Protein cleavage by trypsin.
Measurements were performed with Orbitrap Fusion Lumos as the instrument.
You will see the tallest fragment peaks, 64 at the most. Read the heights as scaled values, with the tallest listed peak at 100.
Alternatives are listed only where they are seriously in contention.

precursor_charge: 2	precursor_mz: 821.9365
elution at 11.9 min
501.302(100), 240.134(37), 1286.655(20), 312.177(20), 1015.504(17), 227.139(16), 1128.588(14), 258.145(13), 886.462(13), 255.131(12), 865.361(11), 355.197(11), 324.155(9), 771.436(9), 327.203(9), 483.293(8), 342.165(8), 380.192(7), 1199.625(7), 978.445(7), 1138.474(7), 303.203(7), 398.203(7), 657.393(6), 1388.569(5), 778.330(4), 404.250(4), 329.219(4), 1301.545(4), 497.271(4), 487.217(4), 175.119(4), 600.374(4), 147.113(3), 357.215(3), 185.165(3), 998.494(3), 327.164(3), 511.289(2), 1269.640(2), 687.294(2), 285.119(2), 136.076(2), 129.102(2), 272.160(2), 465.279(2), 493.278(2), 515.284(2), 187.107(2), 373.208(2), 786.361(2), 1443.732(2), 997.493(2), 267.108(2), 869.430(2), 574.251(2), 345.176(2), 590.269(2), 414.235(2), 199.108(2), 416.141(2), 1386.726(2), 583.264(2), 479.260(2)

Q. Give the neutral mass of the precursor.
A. Subtract 1.00728 from the m/z and multiply the result by 2: 1641.858 Da.

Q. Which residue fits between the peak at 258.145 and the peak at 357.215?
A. Between the peaks lies a gap of 99.070, matching valine (V), for which the residue mass is 99.068.

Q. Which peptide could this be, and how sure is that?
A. GSLVSALEDNGVPTGVK - near certain, 99%

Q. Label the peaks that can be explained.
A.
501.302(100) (y5), 240.134(37) (b3-H2O), 1286.655(20) (y13), 312.177(20) (?), 1015.504(17) (y10), 227.139(16) (?), 1128.588(14) (y11), 258.145(13) (b3), 886.462(13) (y9), 255.131(12) (?), 865.361(11) (?), 355.197(11) (GVPT internal), 324.155(9) (?), 771.436(9) (y8), 327.203(9) (?), 483.293(8) (y5-H2O), 342.165(8) (?), 380.192(7) (?), 1199.625(7) (y12), 978.445(7) (?), 1138.474(7) (?), 303.203(7) (y3), 398.203(7) (?), 657.393(6) (y7), 1388.569(5) (?), 778.330(4) (?), 404.250(4) (y4), 329.219(4) (a4), 1301.545(4) (?), 497.271(4) (b6-H2O), 487.217(4) (?), 175.119(4) (?), 600.374(4) (y6), 147.113(3) (y1), 357.215(3) (b4), 185.165(3) (?), 998.494(3) (?), 327.164(3) (?), 511.289(2) (?), 1269.640(2) (y13-NH3), 687.294(2) (?), 285.119(2) (?), 136.076(2) (?), 129.102(2) (y1-H2O), 272.160(2) (SAL internal), 465.279(2) (?), 493.278(2) (?), 515.284(2) (b6), 187.107(2) (VS internal), 373.208(2) (?), 786.361(2) (?), 1443.732(2) (?), 997.493(2) (y10-H2O), 267.108(2) (?), 869.430(2) (y9-NH3), 574.251(2) (?), 345.176(2) (?), 590.269(2) (?), 414.235(2) (?), 199.108(2) (PT internal), 416.141(2) (EDNG internal), 1386.726(2) (?), 583.264(2) (?), 479.260(2) (?)

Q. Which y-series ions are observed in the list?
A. y1, y3, y4, y5, y6, y7, y8, y9, y10, y11, y12 and y13.

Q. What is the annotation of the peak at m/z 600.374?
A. m/z 600.374, ion y6, the last 6 residues (VPTGVK), charge 1+.

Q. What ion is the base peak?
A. m/z 501.302 corresponds to y5, i.e. the last 5 residues (PTGVK), charge 1+.

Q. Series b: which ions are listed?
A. b3, b4 and b6.